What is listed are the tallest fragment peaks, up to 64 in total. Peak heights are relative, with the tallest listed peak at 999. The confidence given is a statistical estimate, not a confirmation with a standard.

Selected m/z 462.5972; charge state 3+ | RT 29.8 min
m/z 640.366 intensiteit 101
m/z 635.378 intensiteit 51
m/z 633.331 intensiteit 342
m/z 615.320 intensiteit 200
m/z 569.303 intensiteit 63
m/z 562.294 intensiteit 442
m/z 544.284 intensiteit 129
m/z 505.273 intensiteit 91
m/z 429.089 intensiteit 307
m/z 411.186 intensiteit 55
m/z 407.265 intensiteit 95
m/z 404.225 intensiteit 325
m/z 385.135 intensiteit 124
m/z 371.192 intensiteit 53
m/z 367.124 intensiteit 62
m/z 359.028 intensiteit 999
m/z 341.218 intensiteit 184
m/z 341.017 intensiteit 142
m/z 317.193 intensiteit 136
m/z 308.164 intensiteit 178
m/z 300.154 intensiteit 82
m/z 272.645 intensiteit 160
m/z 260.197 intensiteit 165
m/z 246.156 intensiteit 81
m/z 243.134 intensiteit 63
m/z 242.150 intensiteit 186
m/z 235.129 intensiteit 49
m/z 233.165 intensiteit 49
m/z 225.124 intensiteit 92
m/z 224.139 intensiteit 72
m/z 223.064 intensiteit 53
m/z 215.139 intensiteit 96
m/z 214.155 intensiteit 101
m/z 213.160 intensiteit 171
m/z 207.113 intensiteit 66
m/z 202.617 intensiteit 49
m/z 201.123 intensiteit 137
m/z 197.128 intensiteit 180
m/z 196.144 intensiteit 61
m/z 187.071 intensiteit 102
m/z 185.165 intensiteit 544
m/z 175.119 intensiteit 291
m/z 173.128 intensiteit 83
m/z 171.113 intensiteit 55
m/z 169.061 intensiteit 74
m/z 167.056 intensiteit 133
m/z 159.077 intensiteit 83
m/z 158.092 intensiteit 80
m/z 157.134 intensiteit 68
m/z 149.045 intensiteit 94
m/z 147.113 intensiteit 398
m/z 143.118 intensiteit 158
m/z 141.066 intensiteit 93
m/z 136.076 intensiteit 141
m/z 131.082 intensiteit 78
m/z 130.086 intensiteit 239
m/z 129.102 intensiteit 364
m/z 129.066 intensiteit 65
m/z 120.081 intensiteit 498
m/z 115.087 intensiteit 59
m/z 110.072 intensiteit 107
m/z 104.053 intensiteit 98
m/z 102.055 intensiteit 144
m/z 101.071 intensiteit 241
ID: VIQLEGIAGTSAAR (0.99)
Chemical formula: C59H104N18O20 | Calculated mass: 1384.7674 Da | Precursor mass error: +1.7 ppm | Share of listed intensity explained: 41% | Bond coverage: 10 of 13 | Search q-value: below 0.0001 | Organism: Aliivibrio salmonicida | Observed mass: 1384.770 Da
Annotated peaks: 101.07 imm Q, 102.06 imm E, 158.09 y1-17, 175.12 y1, 185.17 a2, 202.62 y4^2+, 213.16 b2, 242.15 internal GIA, 246.16 y2, 272.65 y6-18^2+, 300.15 internal LEG, 308.16 y7-18^2+, 317.19 y3, 341.22 b3, 371.19 internal QLE, 404.23 y4, 505.27 y5, 544.28 y6-18, 562.29 y6, 615.32 y7-18, 633.33 y7, 640.37 b6

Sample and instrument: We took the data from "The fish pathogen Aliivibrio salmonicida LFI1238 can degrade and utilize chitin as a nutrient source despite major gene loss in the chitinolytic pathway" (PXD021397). Taxonomy: Aliivibrio salmonicida LFI1238. Experimental condition: strain: LFI1238; medium: minimal medium with 1% beta-chitin as sole carbon source; time: mid-exponential phase. The protein sample was treated with trypsin for digestion. The instrument was Q Exactive, and the fragmentation method was HCD.